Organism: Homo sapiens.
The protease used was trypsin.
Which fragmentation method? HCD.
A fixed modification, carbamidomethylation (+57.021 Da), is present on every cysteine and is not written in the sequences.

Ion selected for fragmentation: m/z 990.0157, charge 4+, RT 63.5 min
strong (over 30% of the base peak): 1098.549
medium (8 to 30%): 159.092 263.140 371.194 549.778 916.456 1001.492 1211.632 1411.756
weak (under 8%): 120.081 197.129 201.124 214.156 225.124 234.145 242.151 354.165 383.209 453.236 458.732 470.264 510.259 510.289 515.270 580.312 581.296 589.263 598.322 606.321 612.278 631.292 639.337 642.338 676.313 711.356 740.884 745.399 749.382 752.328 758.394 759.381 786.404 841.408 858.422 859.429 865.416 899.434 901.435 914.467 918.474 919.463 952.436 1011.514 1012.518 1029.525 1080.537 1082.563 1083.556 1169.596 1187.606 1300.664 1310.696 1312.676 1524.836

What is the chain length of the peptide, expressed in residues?
It contains 36 residues.

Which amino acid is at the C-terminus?
Lysine, written K.

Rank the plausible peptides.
{"QIEVGAFNGLASLNTLELFDNWLTVIPSGAFEYLSK": "99%"}

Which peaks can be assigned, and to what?
234.145 y2, 510.289 y4, 639.337 y5, 786.404 y6, 914.467 y8, 1001.492 y9, 1098.549 y10, 549.778 y10++, 1211.632 y11, 606.321 y11++, 1310.696 y12, 1411.756 y13, 1524.836 y14, 242.151 b2, 371.194 b3, 470.264 b4, 598.322 b6, 859.429 b8, 916.456 b9, 1187.606 b12, 1080.537 y10-H2O, 225.124 b2-NH3, 354.165 b3-NH3, 453.236 b4-NH3, 510.259 b5-NH3, 580.312 b6-H2O, 581.296 b6-NH3, 899.434 b9-NH3, 1012.518 b10-NH3, 1082.563 b11-H2O, 1083.556 b11-NH3, 1169.596 b12-H2O, 214.156 a2, 201.124 internal-SL, 589.263 internal-PSGAFE, 120.081 Imm-F, 159.092 Imm-W

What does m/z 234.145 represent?
m/z 234.145: y2, the last 2 residues (SK), charge 1+.

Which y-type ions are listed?
y2, y4, y5, y6, y8, y9, y10, y11, y12, y13 and y14.